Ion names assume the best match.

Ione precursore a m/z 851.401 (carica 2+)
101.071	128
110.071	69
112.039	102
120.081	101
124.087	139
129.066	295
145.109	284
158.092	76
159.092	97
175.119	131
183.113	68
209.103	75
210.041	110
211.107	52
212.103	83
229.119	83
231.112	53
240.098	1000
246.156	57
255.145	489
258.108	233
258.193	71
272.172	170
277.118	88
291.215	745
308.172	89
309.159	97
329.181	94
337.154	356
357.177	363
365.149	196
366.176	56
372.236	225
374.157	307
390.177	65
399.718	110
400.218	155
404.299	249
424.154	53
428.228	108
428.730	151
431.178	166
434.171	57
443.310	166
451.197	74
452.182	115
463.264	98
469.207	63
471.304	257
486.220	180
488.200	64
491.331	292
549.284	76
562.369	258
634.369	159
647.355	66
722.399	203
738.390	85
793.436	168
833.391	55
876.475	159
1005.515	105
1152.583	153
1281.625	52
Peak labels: y1 +K[+144.1021] 291.215; y2 +L 404.299; y3 +S 491.331; y4 +A 562.369; y5 +C[+57.0215] 722.399; y6 +A 793.436; b2 +[+42.0106]-SQ 258.108; b3 +V 357.177; b4 +E 486.220; y7-CH4SO 876.475; y8-CH4SO 1005.515; y9-CH4SO 1152.583; y10-CH4SO 1281.625; b2-H2O 240.098; a3 329.181; int FEM[+15.9949] 424.154; imm(Q) 101.071; imm(F) 120.081; whole tag 145.109
Suggested sequence: [+42.0106]-SQVEFEM[+15.9949]AC[+57.0215]ASLK[+144.1021]
Posterior probability: 0.99
Mods: acetylation on the N-terminus, oxidation on M7, carbamidomethylation on C9 and an iTRAQ 4-plex tag on K13 | Molecular formula: C69[13C]3H116N17[15N]O25S2 | Share of listed intensity explained: 46% | Bonds covered: 9 of 12 | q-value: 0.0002 | Order not fixed by the main ion series: S1-Q2, F5-M7

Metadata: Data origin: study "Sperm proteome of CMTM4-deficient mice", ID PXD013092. The sample was sourced from Mus musculus. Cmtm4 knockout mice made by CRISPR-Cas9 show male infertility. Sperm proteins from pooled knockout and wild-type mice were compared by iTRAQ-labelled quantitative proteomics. Sample details: material: sperm; itraq mix: Cmtm4 knockout and wild type. Proteolysis: trypsin. Mass spectrometer used: Q Exactive.